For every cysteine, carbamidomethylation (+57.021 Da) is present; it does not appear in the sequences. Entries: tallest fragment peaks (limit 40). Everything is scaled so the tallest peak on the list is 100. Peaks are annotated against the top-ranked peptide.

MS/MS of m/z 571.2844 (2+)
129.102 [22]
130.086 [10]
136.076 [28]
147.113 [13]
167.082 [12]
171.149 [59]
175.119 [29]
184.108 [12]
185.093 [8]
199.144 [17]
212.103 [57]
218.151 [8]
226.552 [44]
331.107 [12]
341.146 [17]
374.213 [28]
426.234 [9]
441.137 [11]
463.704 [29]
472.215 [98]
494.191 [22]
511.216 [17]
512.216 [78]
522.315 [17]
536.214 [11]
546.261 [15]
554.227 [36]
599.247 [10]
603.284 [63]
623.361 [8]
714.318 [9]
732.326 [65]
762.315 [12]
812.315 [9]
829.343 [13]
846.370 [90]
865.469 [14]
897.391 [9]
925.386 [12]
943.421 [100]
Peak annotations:
y1: 175.119
y3: 374.213
y5: 546.261
y6: 603.284
y7: 732.326
y8: 846.370
y9: 943.421
y9++: 472.215
b2: 199.144
y7-H2O: 714.318
y8-NH3: 829.343
y9-NH3++: 463.704
a2: 171.149
internal PN-CO: 184.108
internal PN: 212.103
internal PNE: 341.146
Best hit: VVPNEGGDAQR [0.99]
Molecular formula: C46H76N16O18
Share of listed intensity explained: 62%
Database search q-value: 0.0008
Organism: Fervidobacterium pennivorans
Order not fixed by the main ion series: G7-D8, A9-Q10

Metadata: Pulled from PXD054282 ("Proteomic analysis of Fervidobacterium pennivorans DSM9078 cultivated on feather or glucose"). Biological source: Fervidobacterium pennivorans DSM 9078. Sample details: strain: DSM 9078; genome: CP003260. Cleavage enzyme: trypsin. What were the spectra measured on? Orbitrap Exploris 480.